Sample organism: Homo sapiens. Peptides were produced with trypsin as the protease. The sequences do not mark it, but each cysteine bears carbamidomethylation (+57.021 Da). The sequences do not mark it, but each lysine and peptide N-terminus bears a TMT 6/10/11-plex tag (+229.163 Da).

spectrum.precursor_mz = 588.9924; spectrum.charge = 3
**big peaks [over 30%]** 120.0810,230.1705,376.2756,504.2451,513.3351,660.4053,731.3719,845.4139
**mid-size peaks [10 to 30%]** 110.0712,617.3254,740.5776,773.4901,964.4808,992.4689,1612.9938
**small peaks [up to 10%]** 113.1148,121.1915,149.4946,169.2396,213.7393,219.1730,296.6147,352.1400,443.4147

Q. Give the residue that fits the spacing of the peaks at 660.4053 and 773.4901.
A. Taking the difference yields 113.0848, in agreement with leucine or isoleucine (L/I), residue mass 113.0841.

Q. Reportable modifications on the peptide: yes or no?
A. No, there is none to report.

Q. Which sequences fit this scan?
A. CNINNFIFHK, probability 0.99

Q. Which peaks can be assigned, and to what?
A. imm. F (120.0810); b5 (845.4139); cleaved tag (230.1705); y3 (660.4053); b4 (731.3719); y1 (376.2756); y2 (513.3351); b2 (504.2451); imm. H (110.0712); y4 (773.4901); b3 (617.3254)

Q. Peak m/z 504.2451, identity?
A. The peak at m/z 504.2451 is the ion b2, which here means the first 2 residues (CN), charge 1+.